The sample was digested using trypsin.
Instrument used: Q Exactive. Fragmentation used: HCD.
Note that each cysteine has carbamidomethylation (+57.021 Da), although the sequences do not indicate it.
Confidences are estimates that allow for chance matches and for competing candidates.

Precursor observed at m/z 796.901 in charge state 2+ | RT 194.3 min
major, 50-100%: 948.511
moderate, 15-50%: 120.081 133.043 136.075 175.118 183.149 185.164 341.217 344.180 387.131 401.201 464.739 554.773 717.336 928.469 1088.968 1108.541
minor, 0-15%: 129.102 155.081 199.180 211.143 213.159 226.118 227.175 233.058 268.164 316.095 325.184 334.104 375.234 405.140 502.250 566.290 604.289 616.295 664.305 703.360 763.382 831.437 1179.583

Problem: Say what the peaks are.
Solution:
| m/z | ion |
|---|---|
| 344.18 | y3 |
| 401.20 | y4 |
| 502.25 | y5 |
| 616.30 | y7 |
| 717.34 | y8 |
| 227.18 | b2 |
| 341.22 | b3 |
| 664.31 | b5 |
| 199.18 | a2 |
| 268.16 | int GPL |
| 133.04 | Imm-C(cam) |
| 136.08 | Imm-Y |

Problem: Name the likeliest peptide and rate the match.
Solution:
1. LINYCLVTGGTGPLD (confidence 0.99)

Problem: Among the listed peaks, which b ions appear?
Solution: b2, b3 and b5.

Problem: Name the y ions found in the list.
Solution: y3, y4, y5, y7 and y8.

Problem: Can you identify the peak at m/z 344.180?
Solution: At m/z 344.180: y3, corresponding to the last 3 residues (PLD), charge 1+.